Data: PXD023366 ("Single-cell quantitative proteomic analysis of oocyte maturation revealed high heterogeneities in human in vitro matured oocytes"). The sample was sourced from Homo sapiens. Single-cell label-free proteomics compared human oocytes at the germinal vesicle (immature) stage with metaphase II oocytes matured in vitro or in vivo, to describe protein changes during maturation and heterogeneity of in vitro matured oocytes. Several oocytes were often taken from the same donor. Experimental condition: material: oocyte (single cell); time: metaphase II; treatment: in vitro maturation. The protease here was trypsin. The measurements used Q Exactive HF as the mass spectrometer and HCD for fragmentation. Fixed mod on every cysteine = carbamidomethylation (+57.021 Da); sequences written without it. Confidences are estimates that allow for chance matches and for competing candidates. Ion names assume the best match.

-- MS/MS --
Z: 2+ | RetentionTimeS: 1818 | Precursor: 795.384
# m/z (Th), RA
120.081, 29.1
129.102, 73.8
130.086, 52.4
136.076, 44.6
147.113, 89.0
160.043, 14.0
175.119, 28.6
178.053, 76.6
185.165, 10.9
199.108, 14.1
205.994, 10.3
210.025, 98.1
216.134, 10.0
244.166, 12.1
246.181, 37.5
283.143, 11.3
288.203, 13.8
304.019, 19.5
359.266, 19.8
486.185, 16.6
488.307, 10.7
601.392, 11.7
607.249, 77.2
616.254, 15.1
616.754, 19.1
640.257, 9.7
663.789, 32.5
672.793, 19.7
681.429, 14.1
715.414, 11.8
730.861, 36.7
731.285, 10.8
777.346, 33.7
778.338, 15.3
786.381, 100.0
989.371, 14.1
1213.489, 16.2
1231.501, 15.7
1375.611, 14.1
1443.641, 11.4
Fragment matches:
- y1 +K, 147.113
- y2 +V, 246.181
- y3 +L, 359.266
- y4 +E, 488.307
- y5 +L, 601.392
- y12++, 730.861
- b8, 989.371
- b10 +LE, 1231.501
- b10++, 616.254
- b11++ +L, 672.793
- b12 +V, 1443.641
- y1-H2O, 129.102
- y1-NH3, 130.086
- b8-H2O++, 486.185
- b10-H2O, 1213.489
- b10-H2O++, 607.249
- b11-H2O++, 663.789
- a2, 199.108
- precursor-H2O++, 786.381
- b10++ 13C, 616.754
Possible identities:
* EPSCHLQDLELVK with a sodium ion in place of a proton (+21.982 Da); the site is not settled (0.90)
Organism: Homo sapiens